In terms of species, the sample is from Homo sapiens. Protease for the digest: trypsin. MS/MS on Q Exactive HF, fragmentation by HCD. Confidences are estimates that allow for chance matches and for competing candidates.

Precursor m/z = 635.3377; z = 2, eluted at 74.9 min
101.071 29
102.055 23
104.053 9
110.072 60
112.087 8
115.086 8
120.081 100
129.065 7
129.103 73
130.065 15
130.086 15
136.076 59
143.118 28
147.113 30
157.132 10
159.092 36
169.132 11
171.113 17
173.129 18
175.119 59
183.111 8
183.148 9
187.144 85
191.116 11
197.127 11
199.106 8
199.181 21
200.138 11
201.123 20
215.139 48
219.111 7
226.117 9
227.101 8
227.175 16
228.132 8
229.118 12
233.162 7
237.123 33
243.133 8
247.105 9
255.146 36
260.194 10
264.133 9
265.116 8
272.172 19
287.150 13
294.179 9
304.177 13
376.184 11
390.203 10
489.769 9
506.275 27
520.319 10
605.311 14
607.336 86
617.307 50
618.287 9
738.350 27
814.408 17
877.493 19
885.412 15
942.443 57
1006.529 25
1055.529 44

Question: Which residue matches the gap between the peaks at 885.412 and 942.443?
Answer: The separation is 57.031, consistent with glycine (G) at residue mass 57.021.

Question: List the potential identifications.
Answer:
- TIIGFSNFSQR (99%)

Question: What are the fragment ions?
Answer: 120.081 is immonium F, 187.144 is a2, 175.119 is y1, 942.443 is y8, 215.139 is b2, 1055.529 is y9, 101.071 is immonium Q, 738.350 is y6, 885.412 is y7, 197.127 is b2-H2O, 112.087 is immonium R-NH3

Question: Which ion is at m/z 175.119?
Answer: m/z: 175.119 | Ion: y1 | Description: the last residue (R), charge 1+

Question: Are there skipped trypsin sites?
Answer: No.